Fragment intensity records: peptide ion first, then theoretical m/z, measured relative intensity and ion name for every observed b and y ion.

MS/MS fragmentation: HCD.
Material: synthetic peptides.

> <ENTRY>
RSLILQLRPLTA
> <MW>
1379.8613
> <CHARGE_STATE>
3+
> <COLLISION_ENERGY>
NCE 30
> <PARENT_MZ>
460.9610
| mass | Abundance (%) | Ion |
| ----- | ----- | ----- |
| 191.103 | 25 | y2 |
| 235.658 | 2 | b4^2 |
| 292.200 | 3 | b5^2 |
| 357.224 | 34 | b3 |
| 401.239 | 3 | y4 |
| 470.309 | 100 | b4 |
| 490.822 | 30 | b8^2 |
| 539.348 | 7 | b9^2 |
| 557.341 | 15 | y5 |
| 583.393 | 29 | b5 |
| 595.890 | 87 | b10^2 |
| 646.414 | 41 | b11^2 |
| 670.425 | 39 | y6 |
| 711.451 | 11 | b6 |
| 798.483 | 30 | y7 |
| 911.567 | 5 | y8 |

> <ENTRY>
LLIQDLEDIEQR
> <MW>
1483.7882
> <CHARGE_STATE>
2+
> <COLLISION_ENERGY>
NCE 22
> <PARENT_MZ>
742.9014
| mass | Abundance (%) | Ion |
| ----- | ----- | ----- |
| 175.119 | 7 | y1 |
| 227.175 | 74 | b2 |
| 303.178 | 16 | y2 |
| 340.259 | 29 | b3 |
| 432.220 | 33 | y3 |
| 468.318 | 17 | b4 |
| 545.304 | 14 | y4 |
| 573.275 | 25 | y9^2 |
| 583.345 | 19 | b5 |
| 629.817 | 100 | y10^2 |
| 660.331 | 30 | y5 |
| 686.359 | 9 | y11^2 |
| 696.429 | 12 | b6 |
| 789.374 | 45 | y6 |
| 825.472 | 9 | b7 |
| 902.458 | 24 | y7 |
| 940.499 | 9 | b8 |
| 1017.485 | 62 | y8 |
| 1053.583 | 9 | b9 |
| 1145.543 | 61 | y9 |
| 1182.625 | 4 | b10 |
| 1258.627 | 28 | y10 |
| 1310.684 | 3 | b11 |
| 1371.711 | 1 | y11 |

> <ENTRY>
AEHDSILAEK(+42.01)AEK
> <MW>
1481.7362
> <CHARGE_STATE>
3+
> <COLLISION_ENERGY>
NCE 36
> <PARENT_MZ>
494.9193
| mass | Abundance (%) | Ion |
| ----- | ----- | ----- |
| 147.113 | 14 | y1 |
| 201.087 | 10 | b2 |
| 259.153 | 2 | y4^2 |
| 276.155 | 13 | y2 |
| 338.146 | 14 | b3 |
| 347.193 | 33 | y3 |
| 359.193 | 2 | y6^2 |
| 453.173 | 25 | b4 |
| 517.298 | 42 | y4 |
| 540.205 | 56 | b5 |
| 646.341 | 45 | y5 |
| 653.289 | 44 | b6 |
| 717.378 | 100 | y6 |
| 766.373 | 12 | b7 |
| 830.462 | 18 | y7 |
| 837.410 | 4 | b8 |
| 966.453 | 2 | b9 |

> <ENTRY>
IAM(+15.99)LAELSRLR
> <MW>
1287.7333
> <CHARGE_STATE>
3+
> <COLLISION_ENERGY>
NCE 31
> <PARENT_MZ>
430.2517
| mass | Abundance (%) | Ion |
| ----- | ----- | ----- |
| 175.119 | 9 | y1 |
| 185.128 | 20 | b2 |
| 288.203 | 2 | y2 |
| 322.714 | 9 | y5^2 |
| 332.164 | 9 | b3 |
| 387.235 | 5 | y6^2 |
| 422.754 | 33 | y7^2 |
| 479.296 | 67 | y8^2 |
| 552.813 | 76 | y9^2 |
| 588.332 | 100 | y10^2 |
| 644.420 | 2 | y5 |
| 844.500 | 2 | y7 |

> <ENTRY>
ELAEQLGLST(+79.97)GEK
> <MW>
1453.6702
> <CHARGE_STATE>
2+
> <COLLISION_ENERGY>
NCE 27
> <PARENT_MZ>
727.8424
| mass | Abundance (%) | Ion |
| ----- | ----- | ----- |
| 147.113 | 9 | y1 |
| 243.134 | 43 | b2 |
| 314.171 | 13 | b3 |
| 333.177 | 15 | y3 |
| 443.214 | 9 | b4 |
| 571.272 | 14 | b5 |
| 601.223 | 22 | y5 |
| 606.779 | 11 | y11^2 |
| 684.356 | 12 | b6 |
| 714.307 | 12 | y6 |
| 771.328 | 100 | y7 |
| 854.462 | 8 | b8 |
| 884.412 | 55 | y8 |
| 1012.471 | 12 | y9 |
| 1141.514 | 18 | y10 |
| 1212.551 | 37 | y11 |

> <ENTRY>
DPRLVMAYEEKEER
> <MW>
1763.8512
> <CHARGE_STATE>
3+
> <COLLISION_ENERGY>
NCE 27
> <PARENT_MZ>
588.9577
| mass | Abundance (%) | Ion |
| ----- | ----- | ----- |
| 175.119 | 50 | y1 |
| 304.162 | 100 | y2 |
| 345.674 | 100 | y5^2 |
| 433.204 | 50 | y3 |
| 491.727 | 50 | y7^2 |
| 561.299 | 100 | y4 |
| 690.342 | 100 | y5 |
| 819.384 | 50 | y6 |

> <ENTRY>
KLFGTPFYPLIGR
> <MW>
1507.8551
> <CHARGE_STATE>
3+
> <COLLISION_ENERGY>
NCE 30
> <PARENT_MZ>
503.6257
| mass | Abundance (%) | Ion |
| ----- | ----- | ----- |
| 175.119 | 3 | y1 |
| 232.140 | 4 | y2 |
| 278.184 | 36 | y5^2 |
| 322.692 | 2 | b6^2 |
| 345.224 | 16 | y3 |
| 359.716 | 3 | y6^2 |
| 458.309 | 18 | y4 |
| 547.324 | 16 | b5 |
| 555.361 | 100 | y5 |
| 644.377 | 4 | b6 |
| 718.425 | 11 | y6 |
| 791.445 | 35 | b7 |
| 865.493 | 2 | y7 |
| 954.508 | 8 | b8 |

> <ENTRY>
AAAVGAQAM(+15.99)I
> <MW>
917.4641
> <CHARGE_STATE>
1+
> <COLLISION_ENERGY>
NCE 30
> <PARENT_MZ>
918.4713
| mass | Abundance (%) | Ion |
| ----- | ----- | ----- |
| 143.081 | 15 | b2 |
| 214.119 | 73 | b3 |
| 279.137 | 81 | y2 |
| 313.187 | 39 | b4 |
| 350.174 | 68 | y3 |
| 370.208 | 57 | b5 |
| 441.246 | 100 | b6 |
| 478.233 | 39 | y4 |
| 569.304 | 78 | b7 |
| 606.292 | 33 | y6 |
| 640.341 | 74 | b8 |
| 705.360 | 31 | y7 |
| 787.377 | 15 | b9 |

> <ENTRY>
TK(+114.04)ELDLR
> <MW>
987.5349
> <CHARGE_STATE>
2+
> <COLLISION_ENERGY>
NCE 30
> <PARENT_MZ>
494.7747
| mass | Abundance (%) | Ion |
| ----- | ----- | ----- |
| 175.119 | 9 | y1 |
| 288.203 | 100 | y2 |
| 344.193 | 14 | b2 |
| 403.230 | 10 | y3 |
| 444.251 | 15 | y6^2 |
| 473.235 | 9 | b3 |
| 516.314 | 19 | y4 |
| 586.320 | 3 | b4 |
| 645.357 | 97 | y5 |
| 701.346 | 12 | b5 |
| 887.495 | 7 | y6 |

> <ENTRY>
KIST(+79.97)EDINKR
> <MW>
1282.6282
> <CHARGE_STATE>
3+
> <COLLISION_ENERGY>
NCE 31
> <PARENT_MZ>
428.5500
| mass | Abundance (%) | Ion |
| ----- | ----- | ----- |
| 175.119 | 32 | y1 |
| 209.132 | 7 | y3^2 |
| 242.186 | 7 | b2 |
| 265.674 | 31 | y4^2 |
| 303.214 | 24 | y2 |
| 323.188 | 20 | y5^2 |
| 329.218 | 4 | b3 |
| 387.709 | 9 | y6^2 |
| 417.257 | 100 | y3 |
| 521.732 | 3 | y8^2 |
| 530.341 | 36 | y4 |
| 578.274 | 4 | y9^2 |
| 645.368 | 41 | y5 |
| 754.302 | 10 | b6 |
| 774.410 | 21 | y6 |

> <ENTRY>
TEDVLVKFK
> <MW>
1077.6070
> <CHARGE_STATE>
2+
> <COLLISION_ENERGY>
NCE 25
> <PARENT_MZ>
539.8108
| mass | Abundance (%) | Ion |
| ----- | ----- | ----- |
| 147.113 | 7 | y1 |
| 231.098 | 62 | b2 |
| 294.181 | 12 | y2 |
| 346.124 | 40 | b3 |
| 422.276 | 18 | y3 |
| 424.766 | 16 | y7^2 |
| 445.193 | 18 | b4 |
| 489.287 | 13 | y8^2 |
| 521.345 | 25 | y4 |
| 558.277 | 11 | b5 |
| 634.429 | 43 | y5 |
| 657.345 | 7 | b6 |
| 733.497 | 22 | y6 |
| 848.524 | 100 | y7 |
| 932.509 | 6 | b8 |
| 977.567 | 5 | y8 |

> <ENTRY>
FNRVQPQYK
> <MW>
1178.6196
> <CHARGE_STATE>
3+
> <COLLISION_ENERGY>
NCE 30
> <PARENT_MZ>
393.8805
| mass | Abundance (%) | Ion |
| ----- | ----- | ----- |
| 147.113 | 43 | y1 |
| 209.614 | 13 | b3^2 |
| 259.148 | 7 | b4^2 |
| 268.147 | 24 | y4^2 |
| 310.176 | 78 | y2 |
| 323.177 | 2 | b5^2 |
| 418.220 | 44 | b3 |
| 438.235 | 12 | y3 |
| 459.761 | 15 | y7^2 |
| 516.783 | 100 | y8^2 |
| 517.288 | 76 | b4 |
| 535.287 | 100 | y4 |
| 645.347 | 27 | b5 |
| 762.414 | 3 | y6 |
| 870.458 | 3 | b7 |

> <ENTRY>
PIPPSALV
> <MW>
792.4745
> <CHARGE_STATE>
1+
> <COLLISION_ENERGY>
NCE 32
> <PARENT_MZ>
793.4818
| mass | Abundance (%) | Ion |
| ----- | ----- | ----- |
| 211.144 | 4 | b2 |
| 486.292 | 6 | y5 |
| 563.319 | 1 | b6 |
| 583.345 | 100 | y6 |
| 676.403 | 2 | b7 |